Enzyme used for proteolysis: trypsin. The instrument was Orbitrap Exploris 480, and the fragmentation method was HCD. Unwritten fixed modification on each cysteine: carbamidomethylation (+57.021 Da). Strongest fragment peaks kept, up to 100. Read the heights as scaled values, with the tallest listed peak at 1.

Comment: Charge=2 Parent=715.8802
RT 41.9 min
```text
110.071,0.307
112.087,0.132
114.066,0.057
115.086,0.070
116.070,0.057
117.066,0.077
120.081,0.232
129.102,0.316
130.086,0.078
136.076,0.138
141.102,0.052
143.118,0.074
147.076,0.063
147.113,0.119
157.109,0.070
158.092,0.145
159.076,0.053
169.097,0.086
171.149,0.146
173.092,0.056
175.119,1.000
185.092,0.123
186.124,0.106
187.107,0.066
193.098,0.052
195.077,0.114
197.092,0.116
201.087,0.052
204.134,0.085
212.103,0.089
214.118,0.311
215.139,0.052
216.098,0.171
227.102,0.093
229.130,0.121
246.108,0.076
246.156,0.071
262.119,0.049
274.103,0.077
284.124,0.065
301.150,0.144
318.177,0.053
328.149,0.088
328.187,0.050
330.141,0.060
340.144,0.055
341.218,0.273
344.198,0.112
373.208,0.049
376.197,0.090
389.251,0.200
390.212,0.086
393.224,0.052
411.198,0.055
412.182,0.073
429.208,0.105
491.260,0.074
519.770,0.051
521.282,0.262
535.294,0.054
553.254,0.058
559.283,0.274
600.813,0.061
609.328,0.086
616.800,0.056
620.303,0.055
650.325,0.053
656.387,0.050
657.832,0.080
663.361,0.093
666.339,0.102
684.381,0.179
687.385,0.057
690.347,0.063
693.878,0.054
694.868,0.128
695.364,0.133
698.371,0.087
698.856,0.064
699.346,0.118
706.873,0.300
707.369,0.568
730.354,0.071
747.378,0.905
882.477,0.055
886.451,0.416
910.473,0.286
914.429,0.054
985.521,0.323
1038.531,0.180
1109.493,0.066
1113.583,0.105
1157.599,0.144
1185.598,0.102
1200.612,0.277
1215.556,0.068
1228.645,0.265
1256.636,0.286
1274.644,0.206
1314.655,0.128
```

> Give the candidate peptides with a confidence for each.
{"VNSQVRPEQFAR": 0.99}

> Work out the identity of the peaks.
175.119 y1, 747.378 y6, 707.369 precursor-NH3^2, 886.451 y7-NH3, 985.521 y8-NH3, 214.118 b2, 706.873 precursor-H2O^2, 1256.636 b11, 910.473 b8, 1200.612 y10-NH3, 1228.645 a11, 521.282 y4, 120.081 F immonium, 1038.531 b9, 684.381 b6, 216.098 internal-SQ, 158.092 y1-NH3, 301.150 b3, 1157.599 a10, 112.087 R-NH3 immonium, 1314.655 y11-NH3, 229.130 y2-NH3, 197.092 b2-NH3, 186.124 a2, 429.208 b4, 1113.583 y9-NH3, 1185.598 b10, 666.339 y11^2, 227.102 internal-PE, 376.197 y3-NH3, 609.328 y10^2, 657.832 y11-NH3^2, 412.182 b4-NH3, 730.354 y6-NH3, 246.156 y2, 157.109 y1-H2O, 284.124 b3-NH3, 600.813 y10-NH3^2, 330.141 internal-NSQ, 882.477 a8, 620.303 b11-NH3^2, 411.198 b4-H2O, 650.325 y5, 393.224 y3, 519.770 b9^2, 656.387 a6

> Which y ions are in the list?
y1, y2, y3, y4, y5, y6, y10 and y11.

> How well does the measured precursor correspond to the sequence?
Error in ppm: +2.3 (calculated m/z 715.8786).